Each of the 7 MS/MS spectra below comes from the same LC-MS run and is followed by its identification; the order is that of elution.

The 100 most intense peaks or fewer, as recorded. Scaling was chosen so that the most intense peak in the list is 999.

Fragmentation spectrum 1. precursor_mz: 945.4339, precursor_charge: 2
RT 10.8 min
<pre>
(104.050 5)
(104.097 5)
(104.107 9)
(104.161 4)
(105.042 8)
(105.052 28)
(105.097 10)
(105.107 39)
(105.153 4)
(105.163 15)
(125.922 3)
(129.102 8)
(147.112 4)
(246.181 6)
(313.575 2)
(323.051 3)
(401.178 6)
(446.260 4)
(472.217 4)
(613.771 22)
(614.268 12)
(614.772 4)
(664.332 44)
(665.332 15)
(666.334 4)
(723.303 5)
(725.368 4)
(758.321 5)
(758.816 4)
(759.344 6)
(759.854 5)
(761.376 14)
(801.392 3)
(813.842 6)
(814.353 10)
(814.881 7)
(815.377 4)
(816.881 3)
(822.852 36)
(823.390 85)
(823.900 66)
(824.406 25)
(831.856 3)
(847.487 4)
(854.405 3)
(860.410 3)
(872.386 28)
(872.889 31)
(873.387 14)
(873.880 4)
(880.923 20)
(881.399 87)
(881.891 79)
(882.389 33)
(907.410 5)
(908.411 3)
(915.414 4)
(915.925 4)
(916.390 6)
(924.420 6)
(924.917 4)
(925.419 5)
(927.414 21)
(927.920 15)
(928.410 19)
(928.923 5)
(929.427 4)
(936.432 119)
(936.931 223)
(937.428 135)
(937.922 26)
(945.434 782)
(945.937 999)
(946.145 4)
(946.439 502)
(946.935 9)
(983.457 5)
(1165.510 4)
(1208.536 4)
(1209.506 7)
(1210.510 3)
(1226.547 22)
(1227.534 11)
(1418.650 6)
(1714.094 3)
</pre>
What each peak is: 147.112 y1, 246.181 y2, 446.260 y4, 664.332 y6, 907.410 y8, 1165.510 y10, 1418.650 y12, 823.390 y14++, 880.923 y15++, 401.178 b3, 472.217 b4, 725.368 b6, 854.405 b7, 983.457 b8, 1226.547 b10, 613.771 b10++, 758.321 b13++, 822.852 b14++, 872.386 b15++, 129.102 y1-H2O, 814.881 y14-NH3++, 1208.536 b10-H2O, 1209.506 b10-NH3, 813.842 b14-H2O++, 936.432 p-H2O++, 936.931 p-NH3++, 945.434 p++, 104.050 immonium M, 614.268 b10++ isotope, 614.772 b10++ 2nd isotope, 665.332 y6 isotope, 666.334 y6 2nd isotope, 758.816 b13++ isotope, 815.377 y14-NH3++ isotope, 872.889 b15++ isotope, 873.387 b15++ 2nd isotope, 908.411 y8 isotope, 937.428 p-NH3++ isotope, 937.922 p-NH3++ 2nd isotope, 945.937 p++ isotope, 946.439 p++ 2nd isotope, 946.935 p++ 3rd isotope, 1210.510 b10-NH3 isotope
Top hit: EDRAPREEQDSMAEVK
ID confidence: 0.99
Competing matches: nothing close
Intensity explained: 85%
Residues whose order the peaks leave open: P5-R6, Q9-D10, S11-M12

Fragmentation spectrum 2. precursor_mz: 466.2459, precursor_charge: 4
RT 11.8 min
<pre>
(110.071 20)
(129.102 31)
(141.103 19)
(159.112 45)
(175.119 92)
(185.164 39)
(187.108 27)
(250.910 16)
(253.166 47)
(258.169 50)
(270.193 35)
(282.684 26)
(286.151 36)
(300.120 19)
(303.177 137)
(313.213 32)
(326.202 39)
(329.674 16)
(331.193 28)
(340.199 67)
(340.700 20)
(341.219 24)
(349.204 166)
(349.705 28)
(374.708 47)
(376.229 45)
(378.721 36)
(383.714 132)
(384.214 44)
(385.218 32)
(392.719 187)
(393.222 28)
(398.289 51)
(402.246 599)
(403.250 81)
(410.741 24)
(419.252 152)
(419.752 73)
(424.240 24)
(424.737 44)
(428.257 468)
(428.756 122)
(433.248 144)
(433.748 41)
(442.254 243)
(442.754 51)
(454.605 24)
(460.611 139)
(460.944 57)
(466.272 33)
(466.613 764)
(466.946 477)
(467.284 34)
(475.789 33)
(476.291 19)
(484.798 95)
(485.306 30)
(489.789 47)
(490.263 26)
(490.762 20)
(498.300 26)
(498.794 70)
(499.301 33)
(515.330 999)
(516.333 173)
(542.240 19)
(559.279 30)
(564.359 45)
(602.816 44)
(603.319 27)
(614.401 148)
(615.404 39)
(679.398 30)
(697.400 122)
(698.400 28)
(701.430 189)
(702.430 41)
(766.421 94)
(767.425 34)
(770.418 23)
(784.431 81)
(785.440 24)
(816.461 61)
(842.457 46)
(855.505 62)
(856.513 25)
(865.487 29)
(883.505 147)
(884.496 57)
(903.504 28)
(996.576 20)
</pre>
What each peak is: 175.119 y1, 842.457 y7, 490.263 y8++, 602.816 y10++, 559.279 b5, 329.674 b6++, 110.071 immonium H, 490.762 y8++ isotope, 603.319 y10++ isotope
Top hit: KTAEEVPQHPPVKMDR
ID confidence: 0.90
Competing matches: nothing close
Intensity explained: 4%
Residues whose order the peaks leave open: K1-E5, P7-Q8, P10-D15
Further peaks fit a co-eluting peptide: LRKPSDSVIVQR/3 at m/z 466.61, with 270.193 b2, 303.177 y2, 398.289 b3, 402.246 y3, 515.330 y4, 614.401 y5, 697.400 b6, 701.430 y6, 784.431 b7, 816.461 y7, 883.505 b8

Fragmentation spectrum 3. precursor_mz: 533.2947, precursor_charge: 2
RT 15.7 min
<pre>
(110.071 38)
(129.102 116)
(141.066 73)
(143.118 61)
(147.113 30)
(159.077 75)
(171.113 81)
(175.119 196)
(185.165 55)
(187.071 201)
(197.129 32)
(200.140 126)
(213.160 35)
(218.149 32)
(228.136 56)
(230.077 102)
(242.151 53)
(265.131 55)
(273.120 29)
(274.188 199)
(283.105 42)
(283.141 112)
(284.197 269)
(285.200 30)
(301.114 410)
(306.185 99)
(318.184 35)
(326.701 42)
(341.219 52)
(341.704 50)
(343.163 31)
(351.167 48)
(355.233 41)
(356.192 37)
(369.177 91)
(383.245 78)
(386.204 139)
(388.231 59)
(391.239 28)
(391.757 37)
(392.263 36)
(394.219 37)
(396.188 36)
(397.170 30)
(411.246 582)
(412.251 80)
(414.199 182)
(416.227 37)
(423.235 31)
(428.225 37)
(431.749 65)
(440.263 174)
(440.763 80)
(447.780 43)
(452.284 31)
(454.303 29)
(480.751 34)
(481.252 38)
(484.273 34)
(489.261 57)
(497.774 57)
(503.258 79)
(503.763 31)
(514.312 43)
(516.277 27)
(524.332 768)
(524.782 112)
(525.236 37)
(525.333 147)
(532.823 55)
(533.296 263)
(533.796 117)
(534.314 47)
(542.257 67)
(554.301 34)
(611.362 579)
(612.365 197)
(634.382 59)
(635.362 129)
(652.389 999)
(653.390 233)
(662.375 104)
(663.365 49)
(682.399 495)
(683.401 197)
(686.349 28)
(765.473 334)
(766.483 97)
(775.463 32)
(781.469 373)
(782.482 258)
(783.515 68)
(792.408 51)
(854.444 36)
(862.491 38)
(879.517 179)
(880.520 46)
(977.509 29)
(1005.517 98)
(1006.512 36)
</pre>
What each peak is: 175.119 y1, 274.188 y2, 411.246 y3, 524.332 y4, 652.389 y5, 326.701 y5++, 765.473 y6, 879.517 y7, 440.263 y7++, 497.774 y8++, 187.071 b2, 301.114 b3, 414.199 b4, 542.257 b5, 792.408 b7, 394.219 y3-NH3, 635.362 y5-NH3, 318.184 y5-NH3++, 862.491 y7-NH3, 431.749 y7-NH3++, 977.509 y8-NH3, 489.261 y8-NH3++, 283.105 b3-H2O, 396.188 b4-H2O, 397.170 b4-NH3, 525.236 b5-NH3, 159.077 a2, 273.120 a3, 386.204 a4, 524.782 p-NH3++, 533.296 p++, 200.140 int NL-CO, 228.136 int NL, 230.077 int DN, 242.151 int LQ, 343.163 int DNL, 355.233 int LQI, 356.192 int NLQ, 110.071 immonium H, 412.251 y3 isotope, 440.763 y7++ isotope, 525.333 y4 isotope, 533.796 p++ isotope, 653.390 y5 isotope, 766.483 y6 isotope, 880.520 y7 isotope
Top hit: ADNLQIHVR
ID confidence: 0.99
Competing matches: nothing close
Intensity explained: 59%
Residues whose order the peaks leave open: none
Further peaks fit a co-eluting peptide: GLIVAPPRGGK/2 at m/z 532.83, with 147.113 y1, 171.113 b2, 284.197 b3, 454.303 b5, 514.312 y5, 611.362 y6, 682.399 y7, 781.469 y8

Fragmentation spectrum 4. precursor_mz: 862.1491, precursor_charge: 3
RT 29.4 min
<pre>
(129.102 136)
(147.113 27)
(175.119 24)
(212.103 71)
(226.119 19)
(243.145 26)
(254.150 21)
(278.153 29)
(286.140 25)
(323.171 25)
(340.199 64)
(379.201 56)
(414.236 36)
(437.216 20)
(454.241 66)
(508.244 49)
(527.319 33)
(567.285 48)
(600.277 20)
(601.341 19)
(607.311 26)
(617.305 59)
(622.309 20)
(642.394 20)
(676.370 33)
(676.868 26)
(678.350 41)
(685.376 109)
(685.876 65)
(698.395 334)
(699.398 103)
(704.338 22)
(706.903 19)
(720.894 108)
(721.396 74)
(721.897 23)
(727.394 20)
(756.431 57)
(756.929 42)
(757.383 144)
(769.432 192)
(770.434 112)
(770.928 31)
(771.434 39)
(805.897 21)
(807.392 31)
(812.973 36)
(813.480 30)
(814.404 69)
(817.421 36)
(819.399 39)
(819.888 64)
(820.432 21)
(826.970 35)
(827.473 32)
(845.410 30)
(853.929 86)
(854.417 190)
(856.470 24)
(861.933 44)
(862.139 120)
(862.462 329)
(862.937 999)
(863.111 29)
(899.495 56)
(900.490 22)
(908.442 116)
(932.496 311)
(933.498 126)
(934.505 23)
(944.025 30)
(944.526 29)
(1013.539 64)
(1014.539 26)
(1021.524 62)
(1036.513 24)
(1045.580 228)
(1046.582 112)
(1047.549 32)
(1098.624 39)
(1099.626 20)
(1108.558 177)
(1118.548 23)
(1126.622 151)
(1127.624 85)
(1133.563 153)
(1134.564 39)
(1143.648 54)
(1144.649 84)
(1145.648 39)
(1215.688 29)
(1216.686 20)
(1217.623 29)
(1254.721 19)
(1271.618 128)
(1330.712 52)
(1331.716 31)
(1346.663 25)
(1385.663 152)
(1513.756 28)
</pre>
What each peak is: 175.119 y1, 601.341 y6, 698.395 y7, 769.432 y8, 932.496 y9, 1045.580 y10, 1144.649 y11, 1215.688 y12, 1330.712 y13, 642.394 b6, 899.495 b8, 1013.539 b9, 1126.622 b10, 1254.721 b11, 685.376 b12++, 720.894 b13++, 826.970 b15++, 944.025 b17++, 254.150 b3-H2O, 676.370 b12-H2O++, 1098.624 a10, 856.470 p-NH3+++, 226.119 int APG, 286.140 int DAV, 414.236 int KDAV, 676.868 b12-H2O++ isotope, 685.876 b12++ isotope, 699.398 y7 isotope, 721.396 b13++ isotope, 721.897 b13++ 2nd isotope, 770.434 y8 isotope, 771.434 y8 2nd isotope, 827.473 b15++ isotope, 933.498 y9 isotope, 934.505 y9 2nd isotope, 944.526 b17++ isotope, 1014.539 b9 isotope, 1046.582 y10 isotope, 1099.626 a10 isotope, 1127.624 b10 isotope, 1145.648 y11 isotope, 1216.686 y12 isotope, 1331.716 y13 isotope
Top hit: ASLTIREQNLKDAVLYAPGNGVVR
ID confidence: 0.99
Competing matches: nothing close
Intensity explained: 41%
Residues whose order the peaks leave open: A1-R6, E7-Q8, G19-V23

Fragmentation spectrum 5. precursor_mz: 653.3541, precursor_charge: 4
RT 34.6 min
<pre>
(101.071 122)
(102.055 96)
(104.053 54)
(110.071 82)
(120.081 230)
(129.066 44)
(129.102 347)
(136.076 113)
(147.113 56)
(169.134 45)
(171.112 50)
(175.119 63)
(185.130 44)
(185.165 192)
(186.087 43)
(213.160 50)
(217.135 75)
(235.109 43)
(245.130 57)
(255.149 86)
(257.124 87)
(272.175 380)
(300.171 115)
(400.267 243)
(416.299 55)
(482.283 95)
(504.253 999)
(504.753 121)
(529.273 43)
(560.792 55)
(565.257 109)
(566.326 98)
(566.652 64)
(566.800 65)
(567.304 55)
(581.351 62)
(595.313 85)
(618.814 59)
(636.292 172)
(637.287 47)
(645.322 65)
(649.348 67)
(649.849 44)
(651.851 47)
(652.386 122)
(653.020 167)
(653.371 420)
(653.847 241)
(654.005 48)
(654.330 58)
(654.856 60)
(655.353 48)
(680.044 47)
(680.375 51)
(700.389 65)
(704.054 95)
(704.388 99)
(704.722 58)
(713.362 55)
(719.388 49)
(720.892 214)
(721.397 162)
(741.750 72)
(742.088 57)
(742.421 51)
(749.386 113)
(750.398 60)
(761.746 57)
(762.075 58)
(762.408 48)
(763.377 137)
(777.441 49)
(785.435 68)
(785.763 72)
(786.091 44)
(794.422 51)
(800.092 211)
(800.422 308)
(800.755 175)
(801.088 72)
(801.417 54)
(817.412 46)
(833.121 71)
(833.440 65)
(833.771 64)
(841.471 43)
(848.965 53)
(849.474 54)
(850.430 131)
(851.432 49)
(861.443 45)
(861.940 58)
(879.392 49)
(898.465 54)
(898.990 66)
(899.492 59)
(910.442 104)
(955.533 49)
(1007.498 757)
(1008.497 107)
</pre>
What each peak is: 147.113 y1, 720.892 y13++, 777.441 y14++, 841.471 y15++, 898.990 y16++, 955.533 y17++, 704.054 y19+++, 741.750 y20+++, 785.435 y21+++, 129.066 b2, 257.124 b3, 529.273 b10++, 129.102 y1-H2O, 101.071 a2, 102.055 immonium E, 104.053 immonium M, 704.388 y19+++ isotope, 704.722 y19+++ 2nd isotope, 721.397 y13++ isotope, 742.088 y20+++ isotope, 742.421 y20+++ 2nd isotope, 785.763 y21+++ isotope, 786.091 y21+++ 2nd isotope, 899.492 y16++ isotope
Top hit: AGQMLAEIDKLPVQLDVQRAEASK
ID confidence: 0.99
Competing matches: nothing close
Intensity explained: 19%
Residues whose order the peaks leave open: A1-G2, A6-E7, P12-S23

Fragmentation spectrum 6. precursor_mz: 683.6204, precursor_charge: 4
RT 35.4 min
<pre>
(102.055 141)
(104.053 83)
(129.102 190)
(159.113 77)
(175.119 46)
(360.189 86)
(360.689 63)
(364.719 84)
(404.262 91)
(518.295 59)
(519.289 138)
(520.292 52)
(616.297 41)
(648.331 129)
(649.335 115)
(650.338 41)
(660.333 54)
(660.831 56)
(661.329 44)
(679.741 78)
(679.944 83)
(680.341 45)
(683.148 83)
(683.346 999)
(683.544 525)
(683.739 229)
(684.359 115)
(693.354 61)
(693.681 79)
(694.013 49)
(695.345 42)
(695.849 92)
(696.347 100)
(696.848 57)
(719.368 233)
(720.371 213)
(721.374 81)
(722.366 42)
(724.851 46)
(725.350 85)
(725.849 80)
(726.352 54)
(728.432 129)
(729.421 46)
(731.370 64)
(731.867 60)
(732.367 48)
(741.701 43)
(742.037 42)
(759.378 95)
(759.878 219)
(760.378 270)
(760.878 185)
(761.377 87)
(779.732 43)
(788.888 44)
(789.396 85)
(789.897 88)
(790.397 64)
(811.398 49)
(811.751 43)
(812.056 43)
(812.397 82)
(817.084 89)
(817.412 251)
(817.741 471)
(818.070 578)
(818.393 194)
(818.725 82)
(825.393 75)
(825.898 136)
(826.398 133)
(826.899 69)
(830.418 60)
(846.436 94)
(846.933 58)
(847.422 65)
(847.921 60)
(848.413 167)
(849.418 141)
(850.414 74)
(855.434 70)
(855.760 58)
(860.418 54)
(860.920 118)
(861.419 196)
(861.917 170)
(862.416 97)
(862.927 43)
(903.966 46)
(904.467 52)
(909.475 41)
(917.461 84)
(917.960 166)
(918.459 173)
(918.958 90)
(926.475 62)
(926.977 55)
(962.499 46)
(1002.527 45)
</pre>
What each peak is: 175.119 y1, 518.295 y4, 728.432 y6, 364.719 y6++, 1002.527 b19++, 159.113 a2, 102.055 immonium E, 104.053 immonium M
Top hit: SVEMTVMRLRDKLGAASASPLETLR
ID confidence: 0.90
Competing matches: nothing close
Intensity explained: 6%
Residues whose order the peaks leave open: S1-S19, P20-L21, E22-L24

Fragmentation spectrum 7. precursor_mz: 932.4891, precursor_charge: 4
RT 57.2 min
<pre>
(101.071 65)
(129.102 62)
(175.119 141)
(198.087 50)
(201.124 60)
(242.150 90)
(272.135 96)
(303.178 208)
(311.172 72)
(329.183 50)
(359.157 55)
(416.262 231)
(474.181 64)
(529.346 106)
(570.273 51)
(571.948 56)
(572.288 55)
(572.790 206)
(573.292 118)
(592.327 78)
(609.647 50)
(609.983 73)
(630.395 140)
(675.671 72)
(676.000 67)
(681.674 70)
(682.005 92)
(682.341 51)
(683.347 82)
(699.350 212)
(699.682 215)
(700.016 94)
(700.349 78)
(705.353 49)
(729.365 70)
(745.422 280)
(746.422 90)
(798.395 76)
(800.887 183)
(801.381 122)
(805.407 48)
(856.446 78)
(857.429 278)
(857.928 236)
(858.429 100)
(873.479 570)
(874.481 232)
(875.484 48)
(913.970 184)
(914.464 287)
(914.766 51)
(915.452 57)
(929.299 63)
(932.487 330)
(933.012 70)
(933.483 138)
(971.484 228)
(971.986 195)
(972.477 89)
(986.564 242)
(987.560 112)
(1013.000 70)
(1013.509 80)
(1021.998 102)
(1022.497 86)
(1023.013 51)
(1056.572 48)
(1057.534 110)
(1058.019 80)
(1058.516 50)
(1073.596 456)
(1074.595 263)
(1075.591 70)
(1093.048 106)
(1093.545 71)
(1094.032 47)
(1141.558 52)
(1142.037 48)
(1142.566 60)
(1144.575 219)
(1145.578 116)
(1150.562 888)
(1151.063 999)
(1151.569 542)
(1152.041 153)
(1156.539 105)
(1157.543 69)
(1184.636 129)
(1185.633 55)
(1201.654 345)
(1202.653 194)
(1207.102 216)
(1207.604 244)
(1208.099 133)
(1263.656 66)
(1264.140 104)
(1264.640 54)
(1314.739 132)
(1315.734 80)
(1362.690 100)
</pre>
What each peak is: 175.119 y1, 303.178 y2, 416.262 y3, 529.346 y4, 630.395 y5, 745.422 y6, 873.479 y7, 986.564 y8, 1073.596 y9, 1201.654 y10, 1314.739 y11, 272.135 b2, 1144.575 b10, 572.790 b10++, 800.887 b14++, 857.429 b15++, 571.948 b15+++, 913.970 b16++, 609.647 b16+++, 971.484 b17++, 1021.998 b18++, 681.674 b18+++, 1057.534 b19++, 705.353 b19+++, 1093.048 b20++, 1150.562 b21++, 1207.102 b22++, 1263.656 b23++, 914.464 b25+++, 856.446 y7-NH3, 1056.572 y9-NH3, 1184.636 y10-NH3, 592.327 y10-H2O++, 1013.000 b18-H2O++, 1141.558 b21-H2O++, 1142.037 b21-NH3++, 932.487 p++++, 201.124 int SI, 242.150 int LQ, 311.172 int LQS-H2O, 329.183 int LQS, 359.157 int DTAA, 101.071 immonium Q, 572.288 b15+++ isotope, 573.292 b10++ isotope, 609.983 b16+++ isotope, 682.005 b18+++ isotope, 682.341 b18+++ 2nd isotope, 746.422 y6 isotope, 857.928 b15++ isotope, 858.429 b15++ 2nd isotope, 874.481 y7 isotope, 875.484 y7 2nd isotope, 971.986 b17++ isotope, 987.560 y8 isotope, 1013.509 b18-H2O++ isotope, 1022.497 b18++ isotope, 1074.595 y9 isotope, 1075.591 y9 2nd isotope, 1093.545 b20++ isotope, 1145.578 b10 isotope, 1151.063 b21++ isotope, 1151.569 b21++ 2nd isotope, 1185.633 y10-NH3 isotope, 1202.653 y10 isotope, 1207.604 b22++ isotope, 1208.099 b22++ 2nd isotope, 1315.734 y11 isotope
Top hit: DRPANEKSFVPETELIDTAADILQSIQDTLLQR
ID confidence: 0.99
Competing matches: nothing close
Intensity explained: 81%
Residues whose order the peaks leave open: D1-R2, P3-V10, P11-E14

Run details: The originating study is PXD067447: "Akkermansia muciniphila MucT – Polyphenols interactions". Sampled organism(s): Akkermansia muciniphila ATCC BAA-835. The sample: strain: MucT (ATCC BAA-835); material: cells; medium: basal medium; treatment: vehicle control; time: 21 h. Enzyme: trypsin. Note that the data were acquired on Orbitrap Exploris 480 with HCD fragmentation.